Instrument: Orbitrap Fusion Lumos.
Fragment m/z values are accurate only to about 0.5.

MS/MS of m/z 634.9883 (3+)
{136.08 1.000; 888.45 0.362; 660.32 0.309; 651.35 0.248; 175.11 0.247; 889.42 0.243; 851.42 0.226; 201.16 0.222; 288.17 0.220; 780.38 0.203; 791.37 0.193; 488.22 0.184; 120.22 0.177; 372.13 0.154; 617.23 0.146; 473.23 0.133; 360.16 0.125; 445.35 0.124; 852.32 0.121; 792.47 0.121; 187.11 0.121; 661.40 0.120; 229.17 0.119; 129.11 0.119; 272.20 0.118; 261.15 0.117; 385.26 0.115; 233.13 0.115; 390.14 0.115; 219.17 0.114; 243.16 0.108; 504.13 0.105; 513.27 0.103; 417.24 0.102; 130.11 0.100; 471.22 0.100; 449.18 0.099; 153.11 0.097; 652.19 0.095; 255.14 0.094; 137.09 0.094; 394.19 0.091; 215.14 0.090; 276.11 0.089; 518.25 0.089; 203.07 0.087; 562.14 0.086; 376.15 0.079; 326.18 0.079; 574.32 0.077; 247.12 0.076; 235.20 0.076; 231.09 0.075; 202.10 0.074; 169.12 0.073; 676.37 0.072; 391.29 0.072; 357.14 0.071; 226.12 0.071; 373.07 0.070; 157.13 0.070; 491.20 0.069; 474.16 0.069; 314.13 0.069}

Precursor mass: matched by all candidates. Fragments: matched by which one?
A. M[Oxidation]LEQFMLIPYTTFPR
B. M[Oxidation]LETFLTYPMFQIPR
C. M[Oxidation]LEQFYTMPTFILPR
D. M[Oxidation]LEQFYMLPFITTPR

Choice B (M[Oxidation]LETFLTYPMFQIPR). Count the b and y ions that match: 6 for A, 12 for B, 8 for C and 10 for D.

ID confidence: 0.99
Fragment matches: imm. Y at 136.08, y1-H2O+ at 157.13, y1+ at 175.11, a2+ at 233.13, y2-NH3+ at 255.14, b2+ at 261.15, y2+ at 272.20, b3-H2O+ at 372.13, b6++ at 376.15, y3+ at 385.26, b3+ at 390.14, b4+ at 491.20, y4+ at 513.27, y5+ at 660.32, y5+ 13C at 661.40, y6+ at 791.37, y6+ 13C at 792.47, y7+ at 888.45, y7+ 13C at 889.42